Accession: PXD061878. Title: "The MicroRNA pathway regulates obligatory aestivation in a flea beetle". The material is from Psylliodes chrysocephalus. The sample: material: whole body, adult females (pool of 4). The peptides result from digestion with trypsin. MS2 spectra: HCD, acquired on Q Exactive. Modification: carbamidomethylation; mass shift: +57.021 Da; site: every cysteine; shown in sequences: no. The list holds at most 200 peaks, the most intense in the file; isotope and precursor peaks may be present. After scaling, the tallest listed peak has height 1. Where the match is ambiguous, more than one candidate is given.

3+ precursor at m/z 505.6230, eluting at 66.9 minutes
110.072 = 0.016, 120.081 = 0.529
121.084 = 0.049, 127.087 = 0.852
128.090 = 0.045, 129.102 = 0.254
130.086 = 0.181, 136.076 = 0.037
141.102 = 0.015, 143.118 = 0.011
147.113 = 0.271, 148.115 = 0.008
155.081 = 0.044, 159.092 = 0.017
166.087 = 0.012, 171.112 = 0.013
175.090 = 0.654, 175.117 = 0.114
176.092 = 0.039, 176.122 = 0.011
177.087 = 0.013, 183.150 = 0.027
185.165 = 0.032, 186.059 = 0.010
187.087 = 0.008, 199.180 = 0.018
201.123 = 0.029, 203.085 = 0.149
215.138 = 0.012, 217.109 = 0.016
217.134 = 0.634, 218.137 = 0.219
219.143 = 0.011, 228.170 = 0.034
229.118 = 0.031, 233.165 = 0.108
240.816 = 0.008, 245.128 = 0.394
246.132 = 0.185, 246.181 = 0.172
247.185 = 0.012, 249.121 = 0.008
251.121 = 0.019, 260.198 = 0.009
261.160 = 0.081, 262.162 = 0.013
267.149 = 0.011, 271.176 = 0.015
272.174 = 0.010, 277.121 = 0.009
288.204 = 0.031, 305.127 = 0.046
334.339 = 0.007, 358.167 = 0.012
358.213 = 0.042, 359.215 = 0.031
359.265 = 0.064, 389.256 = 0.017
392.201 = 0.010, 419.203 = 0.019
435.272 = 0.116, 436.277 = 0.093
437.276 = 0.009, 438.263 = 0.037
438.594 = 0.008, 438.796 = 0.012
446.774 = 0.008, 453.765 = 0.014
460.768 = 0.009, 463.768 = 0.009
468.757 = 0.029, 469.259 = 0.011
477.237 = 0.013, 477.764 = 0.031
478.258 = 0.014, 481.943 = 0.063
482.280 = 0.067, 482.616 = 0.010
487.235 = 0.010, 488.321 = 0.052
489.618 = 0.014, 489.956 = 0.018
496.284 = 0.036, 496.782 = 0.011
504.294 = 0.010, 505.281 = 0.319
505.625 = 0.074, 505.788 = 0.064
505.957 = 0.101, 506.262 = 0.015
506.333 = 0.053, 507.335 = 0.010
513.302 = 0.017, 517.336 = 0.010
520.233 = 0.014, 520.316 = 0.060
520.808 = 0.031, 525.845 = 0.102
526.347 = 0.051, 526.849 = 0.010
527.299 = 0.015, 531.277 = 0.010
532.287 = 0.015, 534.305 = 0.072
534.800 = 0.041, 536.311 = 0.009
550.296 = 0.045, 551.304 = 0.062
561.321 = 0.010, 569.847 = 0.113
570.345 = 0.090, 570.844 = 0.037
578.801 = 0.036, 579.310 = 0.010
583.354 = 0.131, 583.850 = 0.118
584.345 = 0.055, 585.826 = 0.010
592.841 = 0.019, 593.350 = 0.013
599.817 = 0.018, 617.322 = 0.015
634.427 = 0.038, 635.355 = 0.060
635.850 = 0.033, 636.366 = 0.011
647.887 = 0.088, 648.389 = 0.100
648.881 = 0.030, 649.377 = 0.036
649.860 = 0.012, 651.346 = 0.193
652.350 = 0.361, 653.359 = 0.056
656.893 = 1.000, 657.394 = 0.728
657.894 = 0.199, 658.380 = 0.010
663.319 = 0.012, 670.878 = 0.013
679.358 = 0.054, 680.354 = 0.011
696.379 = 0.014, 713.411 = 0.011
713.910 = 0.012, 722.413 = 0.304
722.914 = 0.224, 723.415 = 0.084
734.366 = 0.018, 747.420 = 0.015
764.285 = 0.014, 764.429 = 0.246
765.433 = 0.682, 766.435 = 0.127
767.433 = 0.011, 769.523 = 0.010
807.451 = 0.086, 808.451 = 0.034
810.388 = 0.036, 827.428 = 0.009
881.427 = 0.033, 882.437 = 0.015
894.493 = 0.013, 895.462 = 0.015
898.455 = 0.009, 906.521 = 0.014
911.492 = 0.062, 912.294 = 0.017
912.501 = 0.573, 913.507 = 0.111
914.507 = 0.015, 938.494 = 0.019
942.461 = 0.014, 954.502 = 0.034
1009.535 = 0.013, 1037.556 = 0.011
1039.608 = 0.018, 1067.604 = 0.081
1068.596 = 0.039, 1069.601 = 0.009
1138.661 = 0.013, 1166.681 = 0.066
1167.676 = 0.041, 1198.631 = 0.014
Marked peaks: imm F 120.08, imm F iso1 121.08, y1-H2O 129.10, y1-NH3 130.09, y1 147.11, y1 iso1 148.12, a2 175.09, a2 iso1 176.09, b2 203.09, y2-H2O 228.17, y2 246.18, y2 iso1 247.19, y3 359.27, internal LFK 389.26, internal FDR 419.20, y10 3+ 438.26, y10 3+ iso1 438.59, y11 3+ 481.94, y11 3+ iso1 482.28, y11 3+ iso2 482.62, y4-H2O 488.32, p 3+ 505.63, p 3+ iso1 505.96, y8-NH3 2+ 517.34, y8 2+ 525.85, y8 2+ iso1 526.35, y8 2+ iso2 526.85, internal FDRL 532.29, b9 2+ 578.80, y9 2+ 583.35, y5 634.43, y10-H2O 2+ 647.89, y10-H2O 2+ iso1 648.39, y10 2+ 656.89, y10 2+ iso1 657.39, y10 2+ iso2 657.89, y11-H2O 2+ 713.41, y11-H2O 2+ iso1 713.91, y11 2+ 722.41, y11 2+ iso1 722.91, y11 2+ iso2 723.42, b6 734.37, b7 881.43, b7 iso1 882.44, b8 1009.54
Candidate: AMFDRLFKFLVK, 99%
PTMs: none | Molecular formula: C74H115N17O15S | Calculated mass: 1513.8479 Da | Share of listed intensity explained: 42% | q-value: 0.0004 | Protein: Myosin heavy chain, muscle (PSYICH_LOCUS1747, A0A9P0CBR1) | Position in protein: 429-440 | Species: Psylliodes chrysocephalus | Neutral mass: 1513.847 Da